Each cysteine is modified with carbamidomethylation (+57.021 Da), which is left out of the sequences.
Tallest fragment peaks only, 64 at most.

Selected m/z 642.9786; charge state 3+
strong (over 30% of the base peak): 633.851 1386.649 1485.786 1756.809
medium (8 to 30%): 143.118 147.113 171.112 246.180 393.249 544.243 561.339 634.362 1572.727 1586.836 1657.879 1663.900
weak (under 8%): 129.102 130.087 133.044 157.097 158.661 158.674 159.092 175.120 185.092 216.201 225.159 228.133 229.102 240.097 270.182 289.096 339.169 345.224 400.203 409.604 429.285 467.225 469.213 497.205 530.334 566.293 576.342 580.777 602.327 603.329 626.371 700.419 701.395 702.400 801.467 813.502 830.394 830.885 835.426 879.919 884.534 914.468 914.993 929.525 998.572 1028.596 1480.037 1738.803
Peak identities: 147.113 y1; 576.342 y6; 580.777 y12++; 1386.649 y14; 1572.727 y15; 1756.809 y17; 171.112 b2; 129.102 y1-H2O; 130.087 y1-NH3; 1738.803 y17-H2O; 143.118 a2; 157.097 int PS-CO; 185.092 int PS; 159.092 imm(W)
Suggested sequence: VAPSWPESHSSADSASLAK 90%
Molecular formula: C83H127N23O30
Explained intensity: 42%
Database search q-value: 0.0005
Source protein: Lysine-specific demethylase 3B (KDM3B, Q7LBC6)
Protein positions: 670-688
Organism: Homo sapiens

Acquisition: Source species: Homo sapiens. DSP-crosslinked HCT116 lysates; antibody pull-down on protein G magnetic beads, on-column trypsin digestion, C18 StageTips; 50 cm PepMap column, 140 min gradient, Q Exactive Plus, data-dependent top-10 HCD; MaxQuant/Andromeda peak lists. Experimental condition: strain: HCT116; material: cells; treatment: DSP crosslinking; extract: immunoprecipitation, on-bead tryptic digest. Protein cleavage by trypsin. The spectra were recorded on Q Exactive Plus. Fragment m/z values are singly charged equivalents where a charge could be assigned, and as recorded otherwise.